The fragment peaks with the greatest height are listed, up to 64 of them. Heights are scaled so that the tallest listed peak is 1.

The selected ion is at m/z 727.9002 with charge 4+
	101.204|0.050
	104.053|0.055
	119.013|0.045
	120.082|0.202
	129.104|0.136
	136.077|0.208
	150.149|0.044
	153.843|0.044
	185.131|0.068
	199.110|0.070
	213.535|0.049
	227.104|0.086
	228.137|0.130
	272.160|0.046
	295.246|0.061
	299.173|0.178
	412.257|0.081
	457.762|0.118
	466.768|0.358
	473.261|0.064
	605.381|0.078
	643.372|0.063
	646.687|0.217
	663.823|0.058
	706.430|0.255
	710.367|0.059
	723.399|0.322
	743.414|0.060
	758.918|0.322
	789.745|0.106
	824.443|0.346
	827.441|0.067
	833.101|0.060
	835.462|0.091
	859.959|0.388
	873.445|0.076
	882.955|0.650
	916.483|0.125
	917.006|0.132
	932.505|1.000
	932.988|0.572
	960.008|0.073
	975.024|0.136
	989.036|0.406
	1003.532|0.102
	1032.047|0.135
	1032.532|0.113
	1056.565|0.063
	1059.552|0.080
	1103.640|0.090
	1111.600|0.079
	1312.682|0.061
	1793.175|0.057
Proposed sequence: VAELRQEVADGRPLDDVLPETFAIVR (0.60)
Matched peaks:
imm F 120.08
internal-AI 185.13
internal-PE-CO 199.11
internal-PE 227.10
a3 272.16
y8-H2O²⁺ 457.76
y8²⁺ 466.77
y5 605.38
y6 706.43
precursor-H2O⁴⁺ 723.40
b14-H2O²⁺ 758.92
b16²⁺ 882.96
b18²⁺ 989.04

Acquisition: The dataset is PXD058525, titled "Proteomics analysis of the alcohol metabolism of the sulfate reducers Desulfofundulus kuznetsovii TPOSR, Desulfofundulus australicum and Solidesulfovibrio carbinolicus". Sample conditions: material: cells; genotype: wild type; treatment: electron donor: ethanol; dose: 20 mM; medium: sulfate basal medium with cobalt and vitamin B12; time: mid-exponential phase. Digested with trypsin. Acquired on Orbitrap Exploris 480 with HCD.